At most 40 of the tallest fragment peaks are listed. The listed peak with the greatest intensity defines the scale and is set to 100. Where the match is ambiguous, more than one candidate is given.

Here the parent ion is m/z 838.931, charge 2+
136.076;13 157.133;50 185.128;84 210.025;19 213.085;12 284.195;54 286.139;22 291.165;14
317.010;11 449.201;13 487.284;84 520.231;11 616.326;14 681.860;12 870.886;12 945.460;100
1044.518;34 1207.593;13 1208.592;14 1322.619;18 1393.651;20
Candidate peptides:
1) AIVADYVSNQEPVGSK, 0.99
PTMs: none; Chemical formula: C73H117N19O26; Bond coverage: 9 of 15; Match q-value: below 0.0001; Observed mass: 1675.847 Da; Order taken from the database: A1-I2, S8-Q10, P12-V13, G14-K16
Peak annotations:
136.076;13[immonium Y] 157.133;50[a2] 185.128;84[b2] 210.025;19[?] 213.085;12[?] 284.195;54[b3] 286.139;22[int VAD] 291.165;14[y3]
317.010;11[?] 449.201;13[int VADY] 487.284;84[y5] 520.231;11[?] 616.326;14[y6] 681.860;12[?] 870.886;12[?] 945.460;100[y9]
1044.518;34[y10] 1207.593;13[y11] 1208.592;14[y11 M+1] 1322.619;18[y12] 1393.651;20[y13]

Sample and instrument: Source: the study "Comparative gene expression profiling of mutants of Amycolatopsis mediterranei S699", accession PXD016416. Sampled organism(s): Amycolatopsis mediterranei S699. Sample conditions: material: cells. Proteins were cut into peptides with trypsin. The peptides were measured on Q Exactive.